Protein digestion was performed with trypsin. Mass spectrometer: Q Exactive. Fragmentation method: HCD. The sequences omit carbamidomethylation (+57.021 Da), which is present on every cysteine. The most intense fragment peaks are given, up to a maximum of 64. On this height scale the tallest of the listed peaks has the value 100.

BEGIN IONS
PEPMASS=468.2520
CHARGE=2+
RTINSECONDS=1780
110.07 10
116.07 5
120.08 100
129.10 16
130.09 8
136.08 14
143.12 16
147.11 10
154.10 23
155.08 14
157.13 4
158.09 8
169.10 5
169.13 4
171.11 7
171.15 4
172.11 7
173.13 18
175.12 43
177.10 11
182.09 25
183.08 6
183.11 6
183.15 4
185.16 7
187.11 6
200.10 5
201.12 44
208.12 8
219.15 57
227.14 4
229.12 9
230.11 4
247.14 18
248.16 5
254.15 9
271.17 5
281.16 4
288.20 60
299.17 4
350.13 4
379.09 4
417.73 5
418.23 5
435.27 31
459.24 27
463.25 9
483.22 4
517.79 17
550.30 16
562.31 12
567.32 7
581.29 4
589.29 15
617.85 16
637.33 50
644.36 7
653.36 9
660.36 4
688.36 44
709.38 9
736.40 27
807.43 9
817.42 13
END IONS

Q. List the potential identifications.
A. QAVSDFIR 0.99

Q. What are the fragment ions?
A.
  120.08 immonium F
  143.12 int AV-28
  158.09 y1-17
  169.10 int VS-18
  171.11 int AV
  172.11 a2
  175.12 y1
  182.09 b2-18
  183.08 b2-17
  187.11 int VS
  200.10 b2
  271.17 a3
  281.16 b3-18
  288.20 y2
  299.17 b3
  350.13 int SDF
  435.27 y3
  459.24 parent-18^2+
  483.22 b5-18
  550.30 y4
  637.33 y5
  736.40 y6
  807.43 y7

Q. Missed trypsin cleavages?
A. No site was missed.